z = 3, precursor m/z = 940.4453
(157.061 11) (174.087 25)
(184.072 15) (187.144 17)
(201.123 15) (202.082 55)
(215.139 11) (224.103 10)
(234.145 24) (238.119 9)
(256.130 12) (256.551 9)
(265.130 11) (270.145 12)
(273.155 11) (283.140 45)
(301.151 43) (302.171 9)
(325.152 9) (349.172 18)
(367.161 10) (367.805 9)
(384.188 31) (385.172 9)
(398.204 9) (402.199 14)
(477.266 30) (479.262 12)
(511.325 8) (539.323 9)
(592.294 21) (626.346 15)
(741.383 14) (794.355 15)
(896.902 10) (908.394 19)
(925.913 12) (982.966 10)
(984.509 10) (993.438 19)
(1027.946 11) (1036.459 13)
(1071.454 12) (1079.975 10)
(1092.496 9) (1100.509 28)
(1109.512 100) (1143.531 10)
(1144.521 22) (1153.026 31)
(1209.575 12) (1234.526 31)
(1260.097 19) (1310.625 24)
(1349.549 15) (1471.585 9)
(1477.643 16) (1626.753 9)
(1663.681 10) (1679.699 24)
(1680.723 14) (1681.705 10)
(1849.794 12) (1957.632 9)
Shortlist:
1. NSVTLSPGTLGLSDKDYYNSDDKDSK, high, 99%
Calculated mass: 2818.3145 Da | Intensity explained: 70% | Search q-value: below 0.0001 | Order not fixed by the main ion series: N1-S2, P7-L10, S13-D14, S20-D21, S25-K26
Explained peaks: 234.145 (y2); 349.172 (y3); 477.266 (y4); 592.294 (y5); 794.355 (y7); 908.394 (y8); 1071.454 (y9); 1234.526 (y10); 1349.549 (y11); 1477.643 (y12); 1679.699 (y14); 896.902 (y15++); 1849.794 (y16); 1109.512 (y20++); 1153.026 (y21++); 1209.575 (y22++); 1260.097 (y23++); 202.082 (b2); 301.151 (b3); 402.199 (b4); 1100.509 (y20-H2O++); 1144.521 (y21-NH3++); 184.072 (b2-H2O); 283.140 (b3-H2O); 384.188 (b4-H2O); 385.172 (b4-NH3); 174.087 (a2); 273.155 (a3); 187.144 (internal-TL-CO); 201.123 (internal-VT); 215.139 (internal-TL); 238.119 (internal-PGT-H2O); 256.130 (internal-PGT); 302.171 (internal-TLS)

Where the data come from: Material from Flavobacterium johnsoniae UW101 was analysed. The sample: strain: UW101; extract: SDS-PAGE gel bands, trypsin digest. enzyme=trypsin. MS instrument: Orbitrap Fusion Lumos.